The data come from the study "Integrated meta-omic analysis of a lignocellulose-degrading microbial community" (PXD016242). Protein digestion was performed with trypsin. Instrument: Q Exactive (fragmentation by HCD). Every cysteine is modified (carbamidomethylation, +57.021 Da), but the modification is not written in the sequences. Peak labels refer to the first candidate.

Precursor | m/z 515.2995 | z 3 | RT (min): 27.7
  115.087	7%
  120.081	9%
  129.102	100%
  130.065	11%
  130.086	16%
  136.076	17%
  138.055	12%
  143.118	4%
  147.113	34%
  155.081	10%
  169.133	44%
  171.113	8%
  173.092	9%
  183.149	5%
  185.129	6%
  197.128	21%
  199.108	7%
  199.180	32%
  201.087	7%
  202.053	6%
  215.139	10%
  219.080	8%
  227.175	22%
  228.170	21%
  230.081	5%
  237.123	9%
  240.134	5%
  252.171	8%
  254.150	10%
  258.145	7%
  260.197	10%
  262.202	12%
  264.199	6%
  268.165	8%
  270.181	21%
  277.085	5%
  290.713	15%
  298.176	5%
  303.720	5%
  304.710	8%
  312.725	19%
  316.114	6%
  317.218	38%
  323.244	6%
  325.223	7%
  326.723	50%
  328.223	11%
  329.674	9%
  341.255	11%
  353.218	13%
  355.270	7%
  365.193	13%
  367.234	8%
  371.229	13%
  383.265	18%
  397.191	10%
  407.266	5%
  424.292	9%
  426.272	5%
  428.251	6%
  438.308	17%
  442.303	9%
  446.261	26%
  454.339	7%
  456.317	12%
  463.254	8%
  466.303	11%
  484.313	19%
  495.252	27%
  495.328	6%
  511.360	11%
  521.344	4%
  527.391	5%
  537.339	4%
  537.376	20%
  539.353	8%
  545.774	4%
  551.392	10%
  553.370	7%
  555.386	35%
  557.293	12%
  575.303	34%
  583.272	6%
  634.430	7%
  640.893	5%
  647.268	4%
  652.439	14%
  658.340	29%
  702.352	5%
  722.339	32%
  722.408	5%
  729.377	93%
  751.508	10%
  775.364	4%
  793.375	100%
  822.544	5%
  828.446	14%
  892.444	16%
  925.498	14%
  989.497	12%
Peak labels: y7 at 793.375 | y1-H2O at 129.102 | y7-CH4SO at 729.377 | b6^2+ at 326.723 | y3 at 317.218 | b5 at 555.386 | y5 at 575.303 | y1 at 147.113 | y6 at 722.339 | y6-CH4SO at 658.340 | y9^2+ at 495.252 | y4 at 446.261 | b2 at 228.170 | b5-H2O at 537.376 | y1-NH3 at 130.086 | y8 at 892.444 | y9-CH4SO at 925.498 | y8-CH4SO at 828.446 | b6 at 652.439 | y7-CH4SO^2+ at 365.193 | int KLIT at 456.317 | y9 at 989.497 | y5-H2O at 557.293 | b3 at 341.255 | int LIT at 328.223 | y2 at 260.197 | b7 at 751.508 | y7^2+ at 397.191 | int PVA at 268.165 | y9-CH4SO^2+ at 463.254 | b6-H2O at 634.430 | int KLI at 355.270 | b4 at 454.339 | y4-H2O at 428.251 | int EEG at 316.114 | b3-H2O at 323.244 | a5 at 527.391 | int TPV at 298.176 | b8 at 822.544 | y10^2+ at 545.774 | y7-H2O at 775.364
Best match: VKLITPVAM(ox)EEGLK - 0.99
Molecular formula: C69H122N16O21S
Theoretical neutral mass: 1542.8691 Da
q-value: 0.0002
Protein match: Elongation factor Tu (tuf, A3DJ00)
Location: 367-380
Taxon: Acetivibrio thermocellus
Residues the ladder does not order: V1-K2